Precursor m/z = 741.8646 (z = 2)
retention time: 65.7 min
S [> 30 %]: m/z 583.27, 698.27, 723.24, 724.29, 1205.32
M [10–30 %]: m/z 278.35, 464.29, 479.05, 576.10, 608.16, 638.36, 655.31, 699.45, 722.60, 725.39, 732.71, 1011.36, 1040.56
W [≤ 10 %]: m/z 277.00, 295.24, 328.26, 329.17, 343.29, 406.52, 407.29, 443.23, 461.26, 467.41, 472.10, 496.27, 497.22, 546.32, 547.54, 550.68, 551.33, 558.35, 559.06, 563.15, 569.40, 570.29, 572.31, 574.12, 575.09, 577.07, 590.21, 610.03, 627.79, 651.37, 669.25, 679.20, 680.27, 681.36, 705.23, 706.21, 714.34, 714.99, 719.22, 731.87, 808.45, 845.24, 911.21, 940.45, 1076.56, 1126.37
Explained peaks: y2 = 278.35; y3 = 407.29; y4 = 464.29; y5 = 551.33; y6 = 638.36; y9 = 1040.56; y11^2+ = 627.79; b4 = 443.23; b5 = 572.31; b7 = 845.24; b10 = 1076.56; b11 = 1205.32; b6-H2O = 714.34; precursor-H2O^2+ = 732.71
Likeliest peptide: DITLEC(+57.02)ISSGEPR(+6.02)
Chance of being right: 99%
Calculated mass: 1481.7127 Da
Error: +1.3 ppm
Bonds covered: 8 of 12
Organism: Mus musculus
Measured neutral mass: 1481.715 Da
Residues the ladder does not order: D1-I2, T3-L4, C6-I7, P12-R13

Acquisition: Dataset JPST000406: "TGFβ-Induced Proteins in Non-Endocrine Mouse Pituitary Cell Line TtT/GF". Source species: Mus musculus. The sample: strain: TtT/GF; material: cultured cells; silac mix: vehicle (light) and SB431542 TGFβ receptor I inhibitor (heavy); fraction: fraction 1. The digesting enzyme was trypsin. Tandem mass spectra were obtained on LTQ Orbitrap. MS2 resolution: low (0.5 m/z tolerance).